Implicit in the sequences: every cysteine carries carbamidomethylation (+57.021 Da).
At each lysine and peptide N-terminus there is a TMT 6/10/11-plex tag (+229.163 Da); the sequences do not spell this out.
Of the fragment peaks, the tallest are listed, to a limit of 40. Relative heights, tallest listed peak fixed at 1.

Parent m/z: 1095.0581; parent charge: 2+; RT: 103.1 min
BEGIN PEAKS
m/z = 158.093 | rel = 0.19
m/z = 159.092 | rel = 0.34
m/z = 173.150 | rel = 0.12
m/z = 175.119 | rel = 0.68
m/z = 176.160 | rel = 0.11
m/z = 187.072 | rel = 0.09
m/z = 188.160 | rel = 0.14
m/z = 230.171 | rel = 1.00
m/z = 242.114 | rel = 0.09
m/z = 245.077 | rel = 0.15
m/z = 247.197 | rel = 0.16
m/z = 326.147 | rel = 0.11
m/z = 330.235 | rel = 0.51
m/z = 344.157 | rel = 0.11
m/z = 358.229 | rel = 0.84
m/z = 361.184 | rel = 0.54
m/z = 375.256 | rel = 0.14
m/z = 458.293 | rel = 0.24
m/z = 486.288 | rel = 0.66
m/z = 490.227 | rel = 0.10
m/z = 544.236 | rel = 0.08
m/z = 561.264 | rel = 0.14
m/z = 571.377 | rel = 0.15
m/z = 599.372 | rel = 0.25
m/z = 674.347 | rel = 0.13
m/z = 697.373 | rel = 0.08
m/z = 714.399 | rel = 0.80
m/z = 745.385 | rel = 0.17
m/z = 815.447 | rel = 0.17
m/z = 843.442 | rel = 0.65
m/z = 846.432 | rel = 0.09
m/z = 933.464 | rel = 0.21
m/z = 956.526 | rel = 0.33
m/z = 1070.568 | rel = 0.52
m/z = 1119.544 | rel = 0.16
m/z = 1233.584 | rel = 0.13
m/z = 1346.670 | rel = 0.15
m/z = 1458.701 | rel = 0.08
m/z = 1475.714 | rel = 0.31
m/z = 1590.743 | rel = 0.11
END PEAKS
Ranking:
* QQLDELNWSTALAEGER (confident, 99%)
Cleavages seen: 15 of 16
Source protein: Synemin (Synm, Q70IV5)
Protein positions: 69-85
Interpreted peaks: 175.12: y1, 361.18: y3, 490.23: y4, 561.26: y5, 674.35: y6, 745.39: y7, 846.43: y8, 933.46: y9, 1119.54: y10, 1233.58: y11, 1346.67: y12, 1475.71: y13, 1590.74: y14, 358.23: b1, 486.29: b2, 599.37: b3, 714.40: b4, 843.44: b5, 956.53: b6, 1070.57: b7, 158.09: y1-NH3, 344.16: y3-NH3, 544.24: y5-NH3, 697.37: b4-NH3, 330.24: a1, 458.29: a2, 571.38: a3, 815.45: a5, 187.07: int EG, 245.08: int DE, 159.09: imm(W), 230.17: cleaved tag

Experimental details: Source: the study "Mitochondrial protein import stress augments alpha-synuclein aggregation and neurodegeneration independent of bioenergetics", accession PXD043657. Sample source (organism): Mus musculus. Sample conditions: material: spinal cord, Triton X-100 insoluble fraction; extract: 0.5% Triton X-100 insoluble fraction. The protease here was trypsin. Measurements were performed with Orbitrap Fusion Lumos as the instrument.